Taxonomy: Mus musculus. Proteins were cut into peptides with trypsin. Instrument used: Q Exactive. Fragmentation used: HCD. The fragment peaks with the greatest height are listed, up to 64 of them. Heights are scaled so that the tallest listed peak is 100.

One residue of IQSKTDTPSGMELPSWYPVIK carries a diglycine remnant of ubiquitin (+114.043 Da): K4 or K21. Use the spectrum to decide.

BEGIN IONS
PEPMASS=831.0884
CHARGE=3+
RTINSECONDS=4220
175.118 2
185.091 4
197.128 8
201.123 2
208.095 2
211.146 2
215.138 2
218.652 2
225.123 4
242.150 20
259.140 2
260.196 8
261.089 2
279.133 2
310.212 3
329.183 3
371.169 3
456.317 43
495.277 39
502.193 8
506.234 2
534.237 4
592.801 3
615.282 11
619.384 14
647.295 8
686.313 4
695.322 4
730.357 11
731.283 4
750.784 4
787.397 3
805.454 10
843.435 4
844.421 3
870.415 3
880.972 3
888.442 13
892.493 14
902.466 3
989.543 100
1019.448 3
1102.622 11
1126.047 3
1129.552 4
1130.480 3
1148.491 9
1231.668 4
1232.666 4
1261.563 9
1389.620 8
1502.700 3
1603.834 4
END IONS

site: K4 | peptide: IQSK(+114.04)TDTPSGMELPSWYPVIK. A fit to y4+ at 456.317, y8++ at 495.277 and y8+ at 989.543 is obtained with K4 and not with K21.

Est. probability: 0.99
Labelled peaks: {"internal PS": 185.09, "internal PV": 197.13, "internal LP": 211.15, "b2-NH3+": 225.12, "b2+": 242.15, "y2+": 260.20, "internal ME": 261.09, "internal PVI": 310.21, "b3+": 329.18, "internal PSW": 371.17, "y4+": 456.32, "y8++": 495.28, "internal PSGME": 502.19, "internal PSWY": 534.24, "internal PSGMEL": 615.28, "y5+": 619.38, "b12-H2O++": 686.31, "b12++": 695.32, "internal PSWYPV": 730.36, "b6+": 787.40, "y6+": 805.45, "y15-NH3++": 844.42, "b7-H2O+": 870.42, "b7+": 888.44, "y7+": 892.49, "y8+": 989.54, "y9+": 1102.62, "b10+": 1129.55, "y10+": 1231.67, "y10+ isotope": 1232.67, "b12+": 1389.62, "b13+": 1502.70, "y14+": 1603.83}